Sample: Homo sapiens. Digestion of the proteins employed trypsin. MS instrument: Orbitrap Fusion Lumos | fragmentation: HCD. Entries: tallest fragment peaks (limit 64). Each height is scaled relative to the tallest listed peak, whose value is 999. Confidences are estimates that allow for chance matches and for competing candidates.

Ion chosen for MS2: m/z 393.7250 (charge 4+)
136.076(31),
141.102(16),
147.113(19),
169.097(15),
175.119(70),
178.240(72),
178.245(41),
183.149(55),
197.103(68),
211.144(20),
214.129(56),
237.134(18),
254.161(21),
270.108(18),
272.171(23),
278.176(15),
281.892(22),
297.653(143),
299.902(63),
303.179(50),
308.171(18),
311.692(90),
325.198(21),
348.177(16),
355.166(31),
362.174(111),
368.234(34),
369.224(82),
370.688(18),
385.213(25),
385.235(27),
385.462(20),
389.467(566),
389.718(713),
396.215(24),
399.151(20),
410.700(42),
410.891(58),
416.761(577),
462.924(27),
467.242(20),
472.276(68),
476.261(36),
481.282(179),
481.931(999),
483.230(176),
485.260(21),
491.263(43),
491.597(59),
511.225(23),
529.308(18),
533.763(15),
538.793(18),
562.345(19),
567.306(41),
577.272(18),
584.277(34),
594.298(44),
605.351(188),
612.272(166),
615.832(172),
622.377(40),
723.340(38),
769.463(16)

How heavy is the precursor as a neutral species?
In daltons, 1570.871, from (m/z − 1.00728) × 4.

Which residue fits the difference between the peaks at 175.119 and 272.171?
The gap comes to 97.052. The residue that fits is proline (P), residue mass 97.053.

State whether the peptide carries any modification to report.
None.

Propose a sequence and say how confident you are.
1. KGRPGDEPLPRPPR (99%)

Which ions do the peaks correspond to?
169.10 = b_2-NH3; 175.12 = y_1; 183.15 = int(PL-CO); 211.14 = int(PL); 214.13 = int(GR); 254.16 = y_2-H2O; 270.11 = int(PGD); 272.17 = y_2; 278.18 = y_7(3+); 297.65 = b_6-NH3(2+); 303.18 = y_5-NH3(2+); 311.69 = y_5(2+); 325.20 = b_3-NH3; 362.17 = b_7-NH3(2+); 368.23 = y_6(2+); 369.22 = y_3; 370.69 = b_7(2+); 389.47 = parent-NH3(4+); 389.72 = parent-NH3(4+) iso1; 399.15 = int(PGDE); 410.70 = b_8-NH3(2+); 410.89 = y_11(3+); 416.76 = y_7(2+); 462.92 = y_12(3+); 467.24 = b_9-NH3(2+); 472.28 = y_8-H2O(2+); 481.28 = y_8(2+); 481.93 = y_13(3+); 538.79 = y_9(2+); 567.31 = y_10(2+); 594.30 = b_6-NH3; 605.35 = y_5-NH3; 615.83 = y_11(2+); 622.38 = y_5; 723.34 = b_7-NH3

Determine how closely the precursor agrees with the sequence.
Taking 393.7246 as the calculated m/z, the error equals +1.1 ppm.

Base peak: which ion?
m/z 481.931 is identified as y_13(3+), representing the last 13 residues (GRPGDEPLPRPPR), charge 3+.

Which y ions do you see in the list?
y1, y2, y3, y5, y6, y7, y8, y9, y10, y11, y12 and y13.

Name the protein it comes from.
SHC-transforming protein 3 (SHC3, Q92529), residues 126 to 139.